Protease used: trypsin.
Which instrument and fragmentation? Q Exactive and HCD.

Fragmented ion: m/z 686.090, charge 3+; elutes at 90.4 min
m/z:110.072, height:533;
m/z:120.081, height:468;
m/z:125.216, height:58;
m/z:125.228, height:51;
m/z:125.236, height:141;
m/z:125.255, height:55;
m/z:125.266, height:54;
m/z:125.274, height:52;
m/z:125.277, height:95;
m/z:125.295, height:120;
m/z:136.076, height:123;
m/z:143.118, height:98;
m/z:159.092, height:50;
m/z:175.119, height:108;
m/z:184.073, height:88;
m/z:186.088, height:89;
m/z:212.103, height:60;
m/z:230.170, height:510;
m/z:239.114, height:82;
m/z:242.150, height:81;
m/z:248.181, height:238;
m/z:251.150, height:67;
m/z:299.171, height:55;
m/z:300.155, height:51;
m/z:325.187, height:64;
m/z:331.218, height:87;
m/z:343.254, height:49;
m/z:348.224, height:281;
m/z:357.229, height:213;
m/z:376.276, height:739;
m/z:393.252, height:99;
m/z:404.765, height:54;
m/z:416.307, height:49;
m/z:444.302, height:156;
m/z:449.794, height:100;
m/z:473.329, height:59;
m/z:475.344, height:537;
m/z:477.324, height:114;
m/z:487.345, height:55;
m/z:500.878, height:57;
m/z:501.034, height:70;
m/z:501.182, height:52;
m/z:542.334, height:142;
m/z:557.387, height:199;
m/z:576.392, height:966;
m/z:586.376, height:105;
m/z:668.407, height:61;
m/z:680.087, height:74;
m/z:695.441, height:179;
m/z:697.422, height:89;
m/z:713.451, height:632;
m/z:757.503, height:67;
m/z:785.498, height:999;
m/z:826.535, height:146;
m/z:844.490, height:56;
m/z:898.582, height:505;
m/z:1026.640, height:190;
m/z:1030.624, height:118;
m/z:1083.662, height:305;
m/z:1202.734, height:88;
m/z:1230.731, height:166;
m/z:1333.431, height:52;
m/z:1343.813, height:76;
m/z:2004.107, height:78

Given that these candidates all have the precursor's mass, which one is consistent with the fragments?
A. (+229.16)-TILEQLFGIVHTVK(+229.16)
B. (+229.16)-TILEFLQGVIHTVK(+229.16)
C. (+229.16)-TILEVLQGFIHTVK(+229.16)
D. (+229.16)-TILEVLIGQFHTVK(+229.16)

C, peptide (+229.16)-TILEVLQGFIHTVK(+229.16).

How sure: 99%
Fragment ions: [(785.498, "b5"), (576.392, "y3"), (376.276, "y1"), (713.451, "y4"), (475.344, "y2"), (110.072, "immonium H"), (230.170, "intact tag"), (898.582, "b6"), (120.081, "immonium F"), (1083.662, "b8"), (348.224, "y4-H2O^2"), (357.229, "y4^2"), (557.387, "b3"), (1026.640, "b7"), (695.441, "y4-H2O"), (1230.731, "b9"), (444.302, "b2"), (826.535, "y5"), (1030.624, "y7"), (186.088, "internal QG"), (1202.734, "a9"), (331.218, "b1"), (239.114, "internal HT"), (242.150, "internal LQ"), (1343.813, "b10"), (680.087, "parent-H2O^3"), (251.150, "internal IH"), (757.503, "a5"), (299.171, "internal LQG"), (404.765, "y5-H2O^2"), (416.307, "a2")]